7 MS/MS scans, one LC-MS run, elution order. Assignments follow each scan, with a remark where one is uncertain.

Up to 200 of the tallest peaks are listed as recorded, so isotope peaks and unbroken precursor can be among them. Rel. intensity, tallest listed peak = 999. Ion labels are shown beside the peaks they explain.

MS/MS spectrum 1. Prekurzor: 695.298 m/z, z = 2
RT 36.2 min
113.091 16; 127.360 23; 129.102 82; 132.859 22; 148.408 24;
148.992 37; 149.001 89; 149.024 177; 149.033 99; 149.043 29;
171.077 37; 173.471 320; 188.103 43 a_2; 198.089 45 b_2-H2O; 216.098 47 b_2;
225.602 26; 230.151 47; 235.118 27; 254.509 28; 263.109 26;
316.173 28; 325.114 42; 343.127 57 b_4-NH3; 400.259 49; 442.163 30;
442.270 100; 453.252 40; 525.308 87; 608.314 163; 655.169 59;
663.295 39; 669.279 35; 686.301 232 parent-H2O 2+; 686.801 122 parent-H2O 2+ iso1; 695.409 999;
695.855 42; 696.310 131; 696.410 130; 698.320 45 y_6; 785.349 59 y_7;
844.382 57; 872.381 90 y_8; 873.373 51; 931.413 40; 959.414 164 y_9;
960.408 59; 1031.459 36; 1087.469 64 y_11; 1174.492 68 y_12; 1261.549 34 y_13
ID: QSSGASSSS(fo)FSSSR
Reliability: long shot
Lower-ranked matches: QSSGASSSSFSSS(fo)R, long shot; QSSGASSSSFS(fo)SSR, long shot; QSSGASSSSFSS(fo)SR, long shot
The site of the modification is ambiguous.
Taxon: Homo sapiens; Precursor neutral mass: 1388.581 Da

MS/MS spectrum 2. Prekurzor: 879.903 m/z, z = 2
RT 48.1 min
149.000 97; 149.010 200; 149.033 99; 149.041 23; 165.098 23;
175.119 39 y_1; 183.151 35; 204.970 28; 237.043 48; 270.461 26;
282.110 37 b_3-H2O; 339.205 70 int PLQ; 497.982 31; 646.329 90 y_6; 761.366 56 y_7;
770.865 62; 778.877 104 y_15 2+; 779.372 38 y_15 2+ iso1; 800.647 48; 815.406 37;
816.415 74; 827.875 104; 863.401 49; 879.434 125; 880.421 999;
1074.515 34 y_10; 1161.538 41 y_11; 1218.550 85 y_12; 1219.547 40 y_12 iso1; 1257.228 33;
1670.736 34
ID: DSPLQGSGQQN(deam)SQAGQR
Reliability: very likely
Elemental formula: C68H111N25O30; Taxon: Homo sapiens; Precursor neutral mass: 1757.791 Da

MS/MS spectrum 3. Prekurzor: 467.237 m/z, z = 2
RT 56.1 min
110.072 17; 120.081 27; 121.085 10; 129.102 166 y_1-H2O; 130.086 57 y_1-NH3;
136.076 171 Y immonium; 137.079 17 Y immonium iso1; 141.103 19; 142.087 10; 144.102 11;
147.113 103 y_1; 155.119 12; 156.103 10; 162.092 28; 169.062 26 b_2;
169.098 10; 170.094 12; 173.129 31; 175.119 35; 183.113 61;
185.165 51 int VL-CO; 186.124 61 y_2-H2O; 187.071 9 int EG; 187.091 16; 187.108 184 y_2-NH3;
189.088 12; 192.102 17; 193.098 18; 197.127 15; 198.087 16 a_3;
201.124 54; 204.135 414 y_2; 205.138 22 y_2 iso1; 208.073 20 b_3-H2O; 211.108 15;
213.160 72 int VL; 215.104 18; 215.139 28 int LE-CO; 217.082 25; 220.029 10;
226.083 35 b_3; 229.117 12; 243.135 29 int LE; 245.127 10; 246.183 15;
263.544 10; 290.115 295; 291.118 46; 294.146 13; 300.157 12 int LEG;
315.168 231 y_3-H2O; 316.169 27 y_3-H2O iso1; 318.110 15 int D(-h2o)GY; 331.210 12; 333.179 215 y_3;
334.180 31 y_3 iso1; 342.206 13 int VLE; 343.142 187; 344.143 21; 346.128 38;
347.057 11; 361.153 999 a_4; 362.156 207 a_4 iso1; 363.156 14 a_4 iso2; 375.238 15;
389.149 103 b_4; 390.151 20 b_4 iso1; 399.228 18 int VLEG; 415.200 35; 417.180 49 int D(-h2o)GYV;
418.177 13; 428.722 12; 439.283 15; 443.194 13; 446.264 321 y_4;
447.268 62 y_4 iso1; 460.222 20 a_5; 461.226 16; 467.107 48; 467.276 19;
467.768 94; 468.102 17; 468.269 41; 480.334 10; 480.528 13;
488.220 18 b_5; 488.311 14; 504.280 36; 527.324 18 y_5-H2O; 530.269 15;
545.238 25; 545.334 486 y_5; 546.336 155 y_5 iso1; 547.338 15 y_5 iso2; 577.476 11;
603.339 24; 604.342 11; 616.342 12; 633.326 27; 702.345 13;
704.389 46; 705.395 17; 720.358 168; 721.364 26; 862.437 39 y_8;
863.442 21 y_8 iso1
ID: AD(-h2o)GYVLEGK
Reliability: very likely
Elemental formula: C42H64N10O14; Taxon: Homo sapiens; Precursor neutral mass: 932.459 Da

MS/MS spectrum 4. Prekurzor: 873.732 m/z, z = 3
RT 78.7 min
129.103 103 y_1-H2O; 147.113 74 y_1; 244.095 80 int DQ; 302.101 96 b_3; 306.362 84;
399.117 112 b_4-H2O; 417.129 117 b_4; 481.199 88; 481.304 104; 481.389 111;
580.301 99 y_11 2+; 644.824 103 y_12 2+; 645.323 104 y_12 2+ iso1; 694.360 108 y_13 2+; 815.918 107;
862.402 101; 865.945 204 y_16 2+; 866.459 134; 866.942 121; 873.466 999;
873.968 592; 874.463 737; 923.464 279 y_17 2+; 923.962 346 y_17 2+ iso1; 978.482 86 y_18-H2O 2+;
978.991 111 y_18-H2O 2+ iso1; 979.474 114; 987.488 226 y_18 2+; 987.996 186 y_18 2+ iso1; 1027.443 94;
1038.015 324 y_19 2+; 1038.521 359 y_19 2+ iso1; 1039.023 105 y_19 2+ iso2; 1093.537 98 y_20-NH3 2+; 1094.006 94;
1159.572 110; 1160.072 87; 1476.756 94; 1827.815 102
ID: DGEDQTQDTELVETRPAGD(-h2o)GTFQK
Reliability: long shot
Lower-ranked matches: DGEDQTQDTELVET(-h2o)RPAGDGTFQK, long shot; DGEDQTQDTELVETRPAGDGT(-h2o)FQK, long shot
The site of the modification is ambiguous.
Precursor neutral mass: 2618.174 Da

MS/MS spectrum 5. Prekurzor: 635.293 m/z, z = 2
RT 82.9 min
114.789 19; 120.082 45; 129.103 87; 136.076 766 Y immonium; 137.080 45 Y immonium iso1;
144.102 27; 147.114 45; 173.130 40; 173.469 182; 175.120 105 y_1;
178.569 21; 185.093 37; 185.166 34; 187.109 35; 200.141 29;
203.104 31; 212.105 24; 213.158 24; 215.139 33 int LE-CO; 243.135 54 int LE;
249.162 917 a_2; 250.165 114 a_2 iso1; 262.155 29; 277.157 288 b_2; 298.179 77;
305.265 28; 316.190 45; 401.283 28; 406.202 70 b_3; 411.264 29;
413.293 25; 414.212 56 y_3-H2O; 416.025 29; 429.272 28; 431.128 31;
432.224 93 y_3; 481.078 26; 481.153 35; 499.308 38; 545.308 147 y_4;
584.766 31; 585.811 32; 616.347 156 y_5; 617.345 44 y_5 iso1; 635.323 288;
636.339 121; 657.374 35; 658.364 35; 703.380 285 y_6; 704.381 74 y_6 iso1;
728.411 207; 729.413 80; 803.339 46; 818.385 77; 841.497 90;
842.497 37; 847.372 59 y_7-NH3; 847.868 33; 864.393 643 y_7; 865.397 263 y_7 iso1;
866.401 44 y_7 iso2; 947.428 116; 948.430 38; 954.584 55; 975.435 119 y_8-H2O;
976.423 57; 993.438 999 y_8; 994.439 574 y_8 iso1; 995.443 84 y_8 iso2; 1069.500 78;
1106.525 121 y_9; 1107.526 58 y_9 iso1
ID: YLEC(cm)SALT(fo)QR
Reliability: very likely
Elemental formula: C53H84N14O20S; Precursor neutral mass: 1268.571 Da

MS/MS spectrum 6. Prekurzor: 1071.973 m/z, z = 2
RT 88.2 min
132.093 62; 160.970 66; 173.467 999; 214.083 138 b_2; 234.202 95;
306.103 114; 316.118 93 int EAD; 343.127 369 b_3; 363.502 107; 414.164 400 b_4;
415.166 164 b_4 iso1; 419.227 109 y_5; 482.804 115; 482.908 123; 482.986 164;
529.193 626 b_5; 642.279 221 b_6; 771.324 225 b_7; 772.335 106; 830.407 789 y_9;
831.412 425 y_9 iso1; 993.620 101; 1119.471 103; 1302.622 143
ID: (fo)-GQEADLEAGGEEVPEANGSAGK
Reliability: toss-up
Precursor neutral mass: 2141.931 Da

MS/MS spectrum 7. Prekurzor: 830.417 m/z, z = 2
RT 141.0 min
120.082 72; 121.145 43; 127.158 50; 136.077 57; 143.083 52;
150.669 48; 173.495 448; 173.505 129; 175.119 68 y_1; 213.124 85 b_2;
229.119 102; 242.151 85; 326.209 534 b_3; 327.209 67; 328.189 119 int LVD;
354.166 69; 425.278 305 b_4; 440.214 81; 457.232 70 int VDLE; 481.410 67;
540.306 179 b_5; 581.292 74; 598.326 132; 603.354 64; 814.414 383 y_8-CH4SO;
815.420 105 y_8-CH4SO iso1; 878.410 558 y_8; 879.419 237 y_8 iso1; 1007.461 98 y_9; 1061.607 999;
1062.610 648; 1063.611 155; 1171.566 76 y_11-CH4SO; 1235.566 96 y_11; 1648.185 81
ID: (fo)-AILVDLEPGTM(ox)DSVR
Reliability: very likely
Lower-ranked matches: (fo)-AILVDLEP(ox)GTMDSVR, long shot
The site of the modification is ambiguous.
Elemental formula: C70H118N18O26S; Precursor neutral mass: 1658.819 Da

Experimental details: Taxonomy: Homo sapiens. Experimental condition: material: immortalized podocytes, streptavidin pulldown; treatment: BioID bait Rac1; genotype: wild type. The enzyme used for digestion was trypsin. The peptides were measured on Orbitrap Fusion.